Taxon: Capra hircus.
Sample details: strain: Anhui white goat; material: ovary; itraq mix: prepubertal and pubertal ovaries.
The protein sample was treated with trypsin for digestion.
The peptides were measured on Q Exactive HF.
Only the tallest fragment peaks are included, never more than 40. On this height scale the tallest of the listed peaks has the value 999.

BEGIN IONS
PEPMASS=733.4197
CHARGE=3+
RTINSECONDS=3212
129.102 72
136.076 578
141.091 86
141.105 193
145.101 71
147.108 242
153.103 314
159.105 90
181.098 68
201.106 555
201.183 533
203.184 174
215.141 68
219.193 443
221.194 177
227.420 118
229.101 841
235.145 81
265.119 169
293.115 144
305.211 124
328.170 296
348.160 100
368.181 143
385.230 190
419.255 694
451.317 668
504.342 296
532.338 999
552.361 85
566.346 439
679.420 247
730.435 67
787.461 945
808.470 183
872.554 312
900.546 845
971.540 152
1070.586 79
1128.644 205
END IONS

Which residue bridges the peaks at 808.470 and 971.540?
The distance between the peaks is 163.070, which fits the residue mass of tyrosine (Y), 163.063.

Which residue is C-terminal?
Lysine (K)

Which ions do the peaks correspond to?
451.317 y1 +K(itraq8), 566.346 y2 +D, 679.420 y3 +L, 808.470 y4 +E, 971.540 y5 +Y, 1070.586 y6 +V, 419.255 b1 +(itraq8)-N, 532.338 b2 +L, 730.435 b4 +PT, 787.461 b5 +G, 900.546 b6 +I, 1128.644 b8 +PM, 504.342 a2, 872.554 a6, 201.106 internal PM-CO, 229.101 internal PM, 265.119 internal YE-CO, 293.115 internal YE, 328.170 internal PMV, 136.076 Y immonium, 305.211 tag ion

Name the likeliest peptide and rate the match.
(itraq8)-NLPTGIPMVYELDK(itraq8), 99%

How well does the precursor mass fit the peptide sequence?
Calc. m/z 733.4165, error +4.3 ppm.

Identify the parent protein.
Phosphoglycerate mutase (PGAM1, A0A452FR97), residues 209 to 222.